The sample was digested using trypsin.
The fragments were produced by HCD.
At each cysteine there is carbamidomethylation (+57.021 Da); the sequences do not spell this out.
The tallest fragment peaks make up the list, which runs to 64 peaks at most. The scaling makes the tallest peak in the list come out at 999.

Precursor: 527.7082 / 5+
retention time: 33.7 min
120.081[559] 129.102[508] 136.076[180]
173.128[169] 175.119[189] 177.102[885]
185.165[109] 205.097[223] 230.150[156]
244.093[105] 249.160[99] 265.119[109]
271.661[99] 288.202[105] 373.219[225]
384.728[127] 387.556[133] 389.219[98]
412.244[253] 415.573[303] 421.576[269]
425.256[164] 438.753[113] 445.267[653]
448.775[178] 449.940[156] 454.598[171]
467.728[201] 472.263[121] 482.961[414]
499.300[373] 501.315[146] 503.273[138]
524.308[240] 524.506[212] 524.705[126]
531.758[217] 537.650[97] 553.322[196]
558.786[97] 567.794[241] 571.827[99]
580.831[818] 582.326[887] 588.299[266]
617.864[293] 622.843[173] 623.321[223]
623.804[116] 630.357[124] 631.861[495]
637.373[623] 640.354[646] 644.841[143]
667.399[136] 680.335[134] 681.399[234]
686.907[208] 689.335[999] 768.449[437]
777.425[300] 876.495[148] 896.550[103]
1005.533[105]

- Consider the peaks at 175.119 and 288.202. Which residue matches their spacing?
  Observed difference: 113.083. Matching residue: leucine or isoleucine (L/I). Residue mass: 113.084.

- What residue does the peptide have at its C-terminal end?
  Arginine (R).

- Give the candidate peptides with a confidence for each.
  {"TRFGAFARGAKVVLYTKKSGAHLR": "99%"}

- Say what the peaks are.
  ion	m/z
immonium F	120.081
immonium Y	136.076
y1	175.119
internal FG-CO	177.102
internal FG	205.097
internal TK	230.150
internal YT	265.119
y2	288.202
y7++	384.728
y10+++	387.556
b12+++	421.576
y8++	448.775
b13+++	454.598
y9++	499.300
prec-NH3^5	524.308
prec-NH3^5 isotope	524.506
prec-NH3^5 2nd isotope	524.705
y5	553.322
y10-H2O++	571.827
y10++	580.831
b11++	582.326
y6-NH3	623.321
b12++	631.861
y11++	637.373
y6	640.354
b13++	681.399
y12++	686.907
y7	768.449
y8	896.550